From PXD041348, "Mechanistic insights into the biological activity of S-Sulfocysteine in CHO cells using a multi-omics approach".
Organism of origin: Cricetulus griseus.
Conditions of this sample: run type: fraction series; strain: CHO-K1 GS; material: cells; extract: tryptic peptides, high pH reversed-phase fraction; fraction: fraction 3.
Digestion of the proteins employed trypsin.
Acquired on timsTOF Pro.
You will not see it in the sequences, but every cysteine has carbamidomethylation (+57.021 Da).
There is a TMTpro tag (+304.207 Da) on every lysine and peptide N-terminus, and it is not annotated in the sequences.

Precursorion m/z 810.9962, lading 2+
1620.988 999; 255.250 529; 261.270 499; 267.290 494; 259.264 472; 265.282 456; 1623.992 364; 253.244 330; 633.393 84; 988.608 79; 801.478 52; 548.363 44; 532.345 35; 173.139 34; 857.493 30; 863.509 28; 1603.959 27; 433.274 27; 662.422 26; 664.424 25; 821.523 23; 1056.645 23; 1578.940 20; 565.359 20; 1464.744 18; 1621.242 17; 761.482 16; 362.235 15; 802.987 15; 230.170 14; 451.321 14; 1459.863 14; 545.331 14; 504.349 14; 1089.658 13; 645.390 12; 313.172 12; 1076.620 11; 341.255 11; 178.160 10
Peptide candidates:
- GAVTPAGVVNK (90%)
Modifications: only the fixed ones
Backbone bonds with an ion: 8 of 10
Protein: 7-dehydrocholesterol reductase (Dhcr7, A0A9J7JLT9)
Taxon: Cricetulus griseus
Observed mass: 1619.978 Da
Specificity: one end was not made by the enzyme
Order not fixed by the main ion series: P5-A6, G7-V8
Annotation:
1620.988: prec
633.393: b4
988.608: y7
801.478: b6
532.345: b3
433.274: b2
664.424: y3
1056.645: b9
565.359: y2
362.235: b1
451.321: y1
545.331: y8(2+)
504.349: a3
1089.658: y8